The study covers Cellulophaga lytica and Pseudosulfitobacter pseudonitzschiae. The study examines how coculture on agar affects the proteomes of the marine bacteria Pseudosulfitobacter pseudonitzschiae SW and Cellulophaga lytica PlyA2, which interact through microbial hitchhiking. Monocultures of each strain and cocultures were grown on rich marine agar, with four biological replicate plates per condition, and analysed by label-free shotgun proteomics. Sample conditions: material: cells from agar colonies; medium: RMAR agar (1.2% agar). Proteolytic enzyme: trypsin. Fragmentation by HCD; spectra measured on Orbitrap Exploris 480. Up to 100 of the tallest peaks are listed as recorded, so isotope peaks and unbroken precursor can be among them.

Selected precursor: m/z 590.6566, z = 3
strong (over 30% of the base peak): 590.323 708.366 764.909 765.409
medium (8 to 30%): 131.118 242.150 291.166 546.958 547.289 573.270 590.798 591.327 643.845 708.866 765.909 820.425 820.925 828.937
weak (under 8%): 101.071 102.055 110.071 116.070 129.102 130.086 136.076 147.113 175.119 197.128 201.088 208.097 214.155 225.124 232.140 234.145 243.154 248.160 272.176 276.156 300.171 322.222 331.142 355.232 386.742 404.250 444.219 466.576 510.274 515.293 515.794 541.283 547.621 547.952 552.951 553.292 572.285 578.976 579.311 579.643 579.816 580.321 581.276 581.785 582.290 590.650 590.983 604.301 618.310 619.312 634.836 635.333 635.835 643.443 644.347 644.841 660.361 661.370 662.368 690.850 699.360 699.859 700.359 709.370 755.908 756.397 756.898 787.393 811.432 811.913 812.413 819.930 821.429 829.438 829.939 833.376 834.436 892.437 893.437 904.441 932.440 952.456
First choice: LQLEQEQEEKRLAR
Confidence in the match: firm
Calculated mass: 1768.9432 Da | Share of listed intensity explained: 59% | Bonds covered: 9 of 13 | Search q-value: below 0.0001 | Neutral mass: 1768.948 Da | Residues the ladder does not order: Q7-E8, K10-A13
Ions assigned: {"175.12": "y(1)+ +R", "643.44": "y(5)+", "322.22": "y(5)++", "386.74": "y(6)++ +E", "515.29": "y(8)++ +QE", "579.82": "y(9)++ +E", "643.85": "y(10)++ +Q", "708.37": "y(11)++ +E", "764.91": "y(12)++ +L", "510.27": "y(12)+++", "828.94": "y(13)++ +Q", "242.15": "b(2)+ +LQ", "355.23": "b(3)+ +L", "634.84": "y(10)-H2O++", "635.33": "y(10)-NH3++", "699.36": "y(11)-H2O++", "755.91": "y(12)-H2O++", "756.40": "y(12)-NH3++", "819.93": "y(13)-H2O++", "820.43": "y(13)-NH3++", "225.12": "b(2)-NH3+", "214.16": "a(2)+", "101.07": "Q immonium", "102.06": "E immonium", "243.15": "b(2)+ isotope", "515.79": "y(8)++ isotope", "580.32": "y(9)++ isotope", "635.84": "y(10)-NH3++ isotope", "644.35": "y(10)++ isotope", "699.86": "y(11)-H2O++ isotope", "700.36": "y(11)-H2O++ 2nd isotope", "708.87": "y(11)++ isotope", "709.37": "y(11)++ 2nd isotope", "756.90": "y(12)-NH3++ isotope", "765.41": "y(12)++ isotope", "765.91": "y(12)++ 2nd isotope", "820.93": "y(13)-NH3++ isotope", "821.43": "y(13)-NH3++ 2nd isotope", "829.44": "y(13)++ isotope", "829.94": "y(13)++ 2nd isotope"}